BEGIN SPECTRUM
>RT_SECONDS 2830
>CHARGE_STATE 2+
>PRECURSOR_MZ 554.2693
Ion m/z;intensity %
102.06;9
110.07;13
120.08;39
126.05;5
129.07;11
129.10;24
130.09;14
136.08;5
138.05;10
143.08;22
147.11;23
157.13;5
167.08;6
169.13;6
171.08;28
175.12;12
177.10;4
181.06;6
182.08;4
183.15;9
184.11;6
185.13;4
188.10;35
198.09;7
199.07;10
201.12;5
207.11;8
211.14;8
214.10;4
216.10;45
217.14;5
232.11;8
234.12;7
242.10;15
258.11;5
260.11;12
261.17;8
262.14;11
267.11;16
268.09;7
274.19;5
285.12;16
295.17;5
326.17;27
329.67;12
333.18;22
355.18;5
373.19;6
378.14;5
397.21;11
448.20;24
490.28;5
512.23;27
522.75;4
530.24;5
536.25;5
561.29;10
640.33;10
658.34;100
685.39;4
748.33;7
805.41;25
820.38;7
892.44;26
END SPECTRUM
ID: NTSFPLDADK (confidence 99%)
Elemental formula: C48H74N12O18 | Matched intensity: 63% | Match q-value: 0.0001 | Protein's organism: Homo sapiens | Order not shown by the fragments: N1-T2
Peak annotations: y6 (658.34); b2 (216.10); Imm-F (120.08); a2 (188.10); int. PLDAD (512.23); int. PLD (326.17); y8 (892.44); y7 (805.41); y4 (448.20); y1-H2O (129.10); y1 (147.11); y3 (333.18); b3-H2O (285.12); y1-NH3 (130.09); y6++ (329.67); int. PLDA (397.21); y2 (262.14); b2-NH3 (199.07); y6-H2O (640.33); y5 (561.29); int. PL-CO (183.15); int. PL (211.14); b2-H2O (198.09)

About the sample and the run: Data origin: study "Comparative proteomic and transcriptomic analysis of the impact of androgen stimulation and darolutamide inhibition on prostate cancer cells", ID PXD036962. The sample originates from Homo sapiens. Protease for the digest: trypsin. Instrument: Q Exactive Plus; fragmentation: HCD.